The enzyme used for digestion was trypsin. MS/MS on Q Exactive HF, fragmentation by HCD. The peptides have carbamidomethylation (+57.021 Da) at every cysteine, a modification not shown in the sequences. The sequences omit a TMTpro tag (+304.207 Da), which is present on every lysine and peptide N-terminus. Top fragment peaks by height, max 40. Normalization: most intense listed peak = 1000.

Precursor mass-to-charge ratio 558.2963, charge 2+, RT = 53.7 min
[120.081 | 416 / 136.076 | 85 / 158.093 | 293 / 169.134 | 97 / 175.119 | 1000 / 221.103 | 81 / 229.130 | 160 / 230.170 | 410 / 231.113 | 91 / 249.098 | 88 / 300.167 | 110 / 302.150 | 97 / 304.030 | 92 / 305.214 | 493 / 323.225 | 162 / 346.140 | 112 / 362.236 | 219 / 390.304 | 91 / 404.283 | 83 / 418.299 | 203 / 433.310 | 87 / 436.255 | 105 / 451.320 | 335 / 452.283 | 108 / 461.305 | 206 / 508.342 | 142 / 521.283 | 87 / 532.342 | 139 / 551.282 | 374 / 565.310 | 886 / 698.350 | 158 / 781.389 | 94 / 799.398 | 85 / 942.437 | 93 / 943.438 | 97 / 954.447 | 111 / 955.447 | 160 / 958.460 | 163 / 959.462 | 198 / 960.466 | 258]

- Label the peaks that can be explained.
  175.119 y1 +R; 565.310 y5; 436.255 b1 +M; 551.282 b2 +D; 698.350 b3 +F; 799.398 b4 +T; 158.093 y1-NH3; 229.130 y2-NH3; 300.167 y3-NH3; 781.389 b4-H2O; 120.081 imm F; 305.214 cleaved tag

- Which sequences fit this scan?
  MDFTAAR (prob. 0.99)

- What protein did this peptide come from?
  DnaJ homolog subfamily C member 3 (Dnajc3, Q9R0T3), residues 102 to 108.

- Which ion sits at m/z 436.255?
  For m/z 436.255, the assignment is b1: the first residue (M), charge 1+.

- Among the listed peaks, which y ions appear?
  y1 and y5.